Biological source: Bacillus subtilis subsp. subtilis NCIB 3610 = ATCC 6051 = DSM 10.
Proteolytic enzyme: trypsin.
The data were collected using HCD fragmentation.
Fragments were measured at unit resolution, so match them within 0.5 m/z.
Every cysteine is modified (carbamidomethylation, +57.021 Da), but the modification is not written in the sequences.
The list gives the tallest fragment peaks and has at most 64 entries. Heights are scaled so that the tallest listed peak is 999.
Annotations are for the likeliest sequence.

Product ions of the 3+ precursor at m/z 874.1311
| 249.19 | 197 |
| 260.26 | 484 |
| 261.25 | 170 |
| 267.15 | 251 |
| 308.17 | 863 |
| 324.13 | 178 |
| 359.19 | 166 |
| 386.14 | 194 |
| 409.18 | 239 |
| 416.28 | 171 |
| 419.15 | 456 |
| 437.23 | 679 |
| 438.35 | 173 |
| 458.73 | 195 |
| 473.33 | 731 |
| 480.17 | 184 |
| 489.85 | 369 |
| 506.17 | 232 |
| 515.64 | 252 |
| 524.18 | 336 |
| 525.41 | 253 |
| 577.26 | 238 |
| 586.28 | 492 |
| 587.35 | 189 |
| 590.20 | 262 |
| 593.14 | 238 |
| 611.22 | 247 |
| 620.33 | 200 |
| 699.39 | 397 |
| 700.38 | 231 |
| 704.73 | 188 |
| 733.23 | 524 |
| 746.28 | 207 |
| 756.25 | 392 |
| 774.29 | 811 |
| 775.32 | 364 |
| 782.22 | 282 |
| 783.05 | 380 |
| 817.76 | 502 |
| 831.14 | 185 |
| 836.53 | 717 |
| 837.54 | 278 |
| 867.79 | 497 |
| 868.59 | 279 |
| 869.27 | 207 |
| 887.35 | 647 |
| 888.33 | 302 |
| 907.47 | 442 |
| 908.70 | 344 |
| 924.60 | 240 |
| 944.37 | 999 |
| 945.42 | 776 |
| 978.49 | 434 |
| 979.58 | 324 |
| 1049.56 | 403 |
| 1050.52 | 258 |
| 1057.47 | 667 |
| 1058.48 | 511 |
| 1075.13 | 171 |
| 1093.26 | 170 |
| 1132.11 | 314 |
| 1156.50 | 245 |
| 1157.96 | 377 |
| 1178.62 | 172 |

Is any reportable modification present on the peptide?
None to report.

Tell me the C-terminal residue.
Lysine, symbol K.

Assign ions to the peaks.
260.26 is y2 | 359.19 is y3 | 473.33 is y4 | 586.28 is y5 | 699.39 is y6 | 836.53 is y7 | 907.47 is y8 | 978.49 is y9 | 489.85 is y9 2+ | 1049.56 is y10 | 1178.62 is y11 | 704.73 is y13 2+ | 733.23 is y14 2+ | 817.76 is y23 3+ | 308.17 is b3 | 437.23 is b4 | 524.18 is b5 | 611.22 is b6 | 774.29 is b7 | 887.35 is b8 | 944.37 is b9 | 1057.47 is b10 | 1156.50 is b11 | 506.17 is b5-H2O | 593.14 is b6-H2O | 756.25 is b7-H2O | 869.27 is b8-H2O | 409.18 is a4 | 746.28 is a7 | 438.35 is b4 13C | 587.35 is y5 13C | 700.38 is y6 13C | 775.32 is b7 13C | 837.54 is y7 13C | 888.33 is b8 13C | 979.58 is y9 13C | 1050.52 is y10 13C | 1058.48 is b10 13C

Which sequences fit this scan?
1. LGHESSYIGIVGNDEAAAHLLNVLK [firm]

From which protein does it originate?
Fructosamine kinase FrlD (frlD, O32153), residues 36 to 60.